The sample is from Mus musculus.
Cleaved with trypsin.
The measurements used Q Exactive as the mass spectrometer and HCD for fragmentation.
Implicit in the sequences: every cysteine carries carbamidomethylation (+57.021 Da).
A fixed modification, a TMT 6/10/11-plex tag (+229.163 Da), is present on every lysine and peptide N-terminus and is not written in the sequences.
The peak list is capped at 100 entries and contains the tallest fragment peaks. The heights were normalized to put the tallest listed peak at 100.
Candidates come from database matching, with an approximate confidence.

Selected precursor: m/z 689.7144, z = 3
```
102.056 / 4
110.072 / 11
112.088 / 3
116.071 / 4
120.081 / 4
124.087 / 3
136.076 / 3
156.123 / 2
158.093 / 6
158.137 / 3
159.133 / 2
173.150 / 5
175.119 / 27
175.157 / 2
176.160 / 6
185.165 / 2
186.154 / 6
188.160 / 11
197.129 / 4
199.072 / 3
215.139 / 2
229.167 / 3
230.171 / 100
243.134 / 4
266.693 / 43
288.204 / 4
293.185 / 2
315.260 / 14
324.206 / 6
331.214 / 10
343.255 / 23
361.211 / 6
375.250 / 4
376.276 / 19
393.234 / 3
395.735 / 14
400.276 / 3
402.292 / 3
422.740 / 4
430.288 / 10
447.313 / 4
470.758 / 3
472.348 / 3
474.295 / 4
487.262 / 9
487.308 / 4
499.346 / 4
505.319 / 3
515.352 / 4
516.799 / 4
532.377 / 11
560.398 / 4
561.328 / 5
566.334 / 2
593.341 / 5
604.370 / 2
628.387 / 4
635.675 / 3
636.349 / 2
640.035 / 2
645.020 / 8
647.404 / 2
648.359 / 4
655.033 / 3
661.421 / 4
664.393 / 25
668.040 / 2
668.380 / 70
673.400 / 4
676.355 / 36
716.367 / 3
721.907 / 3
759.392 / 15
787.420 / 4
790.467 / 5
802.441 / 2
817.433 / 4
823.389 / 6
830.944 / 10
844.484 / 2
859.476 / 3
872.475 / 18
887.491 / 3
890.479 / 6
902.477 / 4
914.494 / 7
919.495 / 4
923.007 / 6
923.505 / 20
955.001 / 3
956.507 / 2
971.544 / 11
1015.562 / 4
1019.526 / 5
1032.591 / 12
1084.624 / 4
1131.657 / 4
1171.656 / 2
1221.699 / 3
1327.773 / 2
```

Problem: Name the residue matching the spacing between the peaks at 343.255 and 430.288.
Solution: Subtraction gives 87.033, which matches the residue mass of serine (S) (87.032).

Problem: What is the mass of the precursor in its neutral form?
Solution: It is 2066.121 Da, since (m/z − 1.00728) × 3 gives that value.

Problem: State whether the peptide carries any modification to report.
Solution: Yes, oxidation on M5.

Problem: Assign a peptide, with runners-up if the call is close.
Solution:
1. LSMDM(ox)LVLEEEKR (99%)

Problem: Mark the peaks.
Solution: 230.171 whole tag | 668.380 p-CH4SO 3+ | 266.693 y2 2+ | 676.355 b4 | 175.119 y1 | 343.255 b1 | 872.475 b6-CH4SO | 759.392 b5-CH4SO | 395.735 y4 2+ | 315.260 a1 | 1032.591 y6 | 532.377 y2 | 971.544 b7-CH4SO | 331.214 y3 2+ | 430.288 b2 | 158.093 y1-NH3 | 823.389 b5 | 790.467 y4 | 561.328 b3 | 1015.562 y6-NH3 | 1131.657 y7 | 648.359 a4 | 902.477 y5-NH3 | 516.799 y6 2+ | 515.352 y2-NH3 | 102.056 E immonium | 1084.624 b8-CH4SO | 661.421 y3 | 402.292 a2 | 112.088 R-NH3 immonium | 1327.773 y9-CH4SO | 566.334 y7 2+